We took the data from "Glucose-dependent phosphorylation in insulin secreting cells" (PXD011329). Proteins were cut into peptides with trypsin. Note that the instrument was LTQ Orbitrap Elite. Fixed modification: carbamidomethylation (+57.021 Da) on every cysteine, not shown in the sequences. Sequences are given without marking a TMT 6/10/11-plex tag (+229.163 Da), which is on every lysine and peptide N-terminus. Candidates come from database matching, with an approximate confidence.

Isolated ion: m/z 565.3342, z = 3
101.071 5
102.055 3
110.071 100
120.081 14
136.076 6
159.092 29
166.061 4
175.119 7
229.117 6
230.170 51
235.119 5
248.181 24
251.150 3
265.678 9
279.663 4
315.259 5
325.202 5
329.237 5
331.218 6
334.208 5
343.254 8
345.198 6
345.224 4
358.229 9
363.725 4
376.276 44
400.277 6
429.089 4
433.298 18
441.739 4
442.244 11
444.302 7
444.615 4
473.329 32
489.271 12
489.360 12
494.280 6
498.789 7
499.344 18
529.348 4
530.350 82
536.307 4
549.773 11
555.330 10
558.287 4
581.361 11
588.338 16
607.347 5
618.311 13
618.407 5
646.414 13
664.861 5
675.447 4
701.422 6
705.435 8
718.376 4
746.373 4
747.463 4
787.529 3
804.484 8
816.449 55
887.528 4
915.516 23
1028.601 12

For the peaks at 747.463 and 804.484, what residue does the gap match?
A residue mass of 57.021, that of glycine (G), matches the observed gap of 57.021.

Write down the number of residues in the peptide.
A total of 12 residues.

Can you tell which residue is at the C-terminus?
Residue: lysine (K).

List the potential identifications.
VAVFTGNASEIK
Chance of being right: 99%

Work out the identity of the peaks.
y1	376.276
y2	489.360
y3	618.407
y4	705.435
b1	329.237
b2	400.277
b3	499.344
b4	646.414
b5	747.463
b6	804.484
imm E	102.055
imm F	120.081
tag ion	230.170

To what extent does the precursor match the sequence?
Expected m/z 565.3345; deviation -0.5 ppm.

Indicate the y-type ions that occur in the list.
y1, y2, y3 and y4.

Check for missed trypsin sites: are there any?
Missed cleavages: none.